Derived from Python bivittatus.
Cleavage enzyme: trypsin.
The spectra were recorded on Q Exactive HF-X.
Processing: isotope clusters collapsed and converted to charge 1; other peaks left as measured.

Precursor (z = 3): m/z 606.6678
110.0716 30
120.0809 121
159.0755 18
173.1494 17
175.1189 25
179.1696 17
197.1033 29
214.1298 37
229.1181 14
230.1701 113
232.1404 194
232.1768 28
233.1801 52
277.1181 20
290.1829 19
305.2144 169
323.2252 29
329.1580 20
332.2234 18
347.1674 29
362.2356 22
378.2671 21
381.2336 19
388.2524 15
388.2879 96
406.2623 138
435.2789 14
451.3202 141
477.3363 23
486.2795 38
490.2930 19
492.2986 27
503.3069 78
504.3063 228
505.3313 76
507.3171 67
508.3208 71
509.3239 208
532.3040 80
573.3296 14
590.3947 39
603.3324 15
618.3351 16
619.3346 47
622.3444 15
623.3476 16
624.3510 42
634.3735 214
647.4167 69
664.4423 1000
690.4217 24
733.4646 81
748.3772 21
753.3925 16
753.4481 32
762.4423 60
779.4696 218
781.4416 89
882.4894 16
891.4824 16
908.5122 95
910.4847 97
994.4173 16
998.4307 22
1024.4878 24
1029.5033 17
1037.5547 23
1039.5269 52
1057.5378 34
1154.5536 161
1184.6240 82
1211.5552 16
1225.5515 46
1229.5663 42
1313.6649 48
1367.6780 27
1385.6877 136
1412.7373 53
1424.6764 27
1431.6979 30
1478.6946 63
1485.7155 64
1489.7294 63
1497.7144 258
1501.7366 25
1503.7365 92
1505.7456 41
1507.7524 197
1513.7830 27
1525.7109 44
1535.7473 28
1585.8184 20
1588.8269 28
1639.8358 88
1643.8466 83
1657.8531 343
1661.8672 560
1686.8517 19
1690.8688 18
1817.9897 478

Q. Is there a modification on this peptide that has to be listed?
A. Yes. Modification entry: a TMTpro tag on the N-terminus, deamidation on N7 and a TMTpro tag on K10.

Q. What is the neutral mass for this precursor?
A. That works out to 1816.982 Da: (m/z − 1.00728) × 3.

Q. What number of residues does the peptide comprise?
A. The peptide is 10 residues long.

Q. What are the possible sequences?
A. [+304.2071]-TVEFEEN[+0.9840]GRK[+304.2071]
ID confidence: 0.99

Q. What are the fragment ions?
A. y3+ at 664.4423 | prec+ at 1817.9897 | y4+ at 779.4696 | b3+ at 634.3735 | cleaved tag at 305.2144 | b7+ at 1154.5536 | y1+ at 451.3202 | b1+ at 406.2623 | immonium F at 120.0809 | b5+ at 910.4847 | y5+ at 908.5122 | b4+ at 781.4416 | y7+ at 1184.6240 | b2+ at 505.3313 | y3-NH3+ at 647.4167 | y4-NH3+ at 762.4423 | y9+ at 1412.7373 | b6+ at 1039.5269 | y8+ at 1313.6649 | y2-NH3+ at 590.3947 | a4+ at 753.4481 | b9+ at 1367.6780 | a2+ at 477.3363 | y6+ at 1037.5547 | a1+ at 378.2671 | int. N[+0.9840]GR at 329.1580 | y5-NH3+ at 891.4824 | a5+ at 882.4894